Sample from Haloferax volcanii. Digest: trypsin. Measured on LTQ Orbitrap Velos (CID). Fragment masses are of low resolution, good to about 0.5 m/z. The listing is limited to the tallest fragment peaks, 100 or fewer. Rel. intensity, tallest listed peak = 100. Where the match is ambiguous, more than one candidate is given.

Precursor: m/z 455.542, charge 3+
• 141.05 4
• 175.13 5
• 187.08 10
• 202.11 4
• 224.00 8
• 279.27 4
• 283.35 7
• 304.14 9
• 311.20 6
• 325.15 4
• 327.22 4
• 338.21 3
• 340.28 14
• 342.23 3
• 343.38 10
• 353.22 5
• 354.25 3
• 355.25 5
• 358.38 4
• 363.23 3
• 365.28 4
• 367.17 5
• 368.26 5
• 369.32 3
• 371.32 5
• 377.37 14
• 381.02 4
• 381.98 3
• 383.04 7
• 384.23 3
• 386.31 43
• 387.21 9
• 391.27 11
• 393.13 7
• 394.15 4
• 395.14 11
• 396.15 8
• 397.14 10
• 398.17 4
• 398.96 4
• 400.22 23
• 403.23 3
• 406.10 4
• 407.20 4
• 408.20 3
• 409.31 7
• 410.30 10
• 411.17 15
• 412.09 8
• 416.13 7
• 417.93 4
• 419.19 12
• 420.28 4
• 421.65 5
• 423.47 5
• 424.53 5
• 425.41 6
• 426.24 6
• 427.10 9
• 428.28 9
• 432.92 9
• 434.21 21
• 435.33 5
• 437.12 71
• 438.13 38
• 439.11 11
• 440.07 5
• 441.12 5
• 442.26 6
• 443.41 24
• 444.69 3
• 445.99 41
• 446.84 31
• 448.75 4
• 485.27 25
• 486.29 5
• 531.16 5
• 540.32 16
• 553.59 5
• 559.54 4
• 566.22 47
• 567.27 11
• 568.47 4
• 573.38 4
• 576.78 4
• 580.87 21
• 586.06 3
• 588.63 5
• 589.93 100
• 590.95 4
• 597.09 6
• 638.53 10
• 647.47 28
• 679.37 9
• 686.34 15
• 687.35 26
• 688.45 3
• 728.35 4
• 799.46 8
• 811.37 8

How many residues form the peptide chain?
The peptide is 11 residues long.

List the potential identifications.
ADVRDELDM(+15.99)ER, secure

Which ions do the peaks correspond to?
- y1, 175.13
- b2, 187.08
- y2, 304.14
- y5^2+, 340.28
- b7-18^2+, 391.27
- b7^2+, 400.22
- y3-17, 434.21
- y3-17 isotope, 435.33
- b4, 442.26
- y8^2+, 540.32
- y4, 566.22
- y4 isotope, 567.27
- y9^2+, 589.93
- y10^2+, 647.47
- y5, 679.37
- b6, 686.34
- b7, 799.46